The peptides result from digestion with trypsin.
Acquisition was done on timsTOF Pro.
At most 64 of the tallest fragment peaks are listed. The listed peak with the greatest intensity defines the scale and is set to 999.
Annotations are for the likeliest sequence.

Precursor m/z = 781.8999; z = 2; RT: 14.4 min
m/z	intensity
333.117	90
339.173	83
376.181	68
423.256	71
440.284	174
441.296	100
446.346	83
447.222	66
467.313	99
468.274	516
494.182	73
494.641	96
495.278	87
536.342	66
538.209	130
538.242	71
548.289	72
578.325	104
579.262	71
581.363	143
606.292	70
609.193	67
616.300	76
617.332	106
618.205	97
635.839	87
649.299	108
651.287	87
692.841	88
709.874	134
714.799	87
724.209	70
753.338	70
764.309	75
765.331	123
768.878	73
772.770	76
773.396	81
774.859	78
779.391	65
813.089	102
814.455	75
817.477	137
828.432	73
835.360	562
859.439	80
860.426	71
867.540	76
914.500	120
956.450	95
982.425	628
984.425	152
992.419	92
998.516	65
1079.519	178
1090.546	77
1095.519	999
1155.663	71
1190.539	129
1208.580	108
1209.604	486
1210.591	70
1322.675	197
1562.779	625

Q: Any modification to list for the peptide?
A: Yes, this peptide has carbamidomethylation on the N-terminus and carbamidomethylation on C9.

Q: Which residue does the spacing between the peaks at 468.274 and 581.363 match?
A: Gap of 113.089 observed, consistent with residue mass 113.084 for leucine or isoleucine (L/I).

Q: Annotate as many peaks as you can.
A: 649.299: y(5) | 764.309: y(6) +D | 835.360: y(7) +A | 982.425: y(8) +F | 1095.519: y(9) +I | 1208.580: y(10) +I | 709.874: y(12)++ +PL | 468.274: b(4) | 581.363: b(5) +I | 914.500: b(8) +FAD | 440.284: a(4) | 773.396: precursor-NH3++ | 1562.779: precursor | 447.222: int(IFAD)

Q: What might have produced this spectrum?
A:
1) [+57.0215]-SPLIIFADC[+57.0215]DLNK (0.85)

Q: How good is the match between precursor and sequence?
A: Using the theoretical m/z of 781.8978, one obtains an error of +2.7 ppm.

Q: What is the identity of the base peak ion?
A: The peak at m/z 1095.519 comes from y(9), that is, the last 9 residues (IFADCDLNK), charge 1+.

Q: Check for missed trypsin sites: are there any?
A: No, none.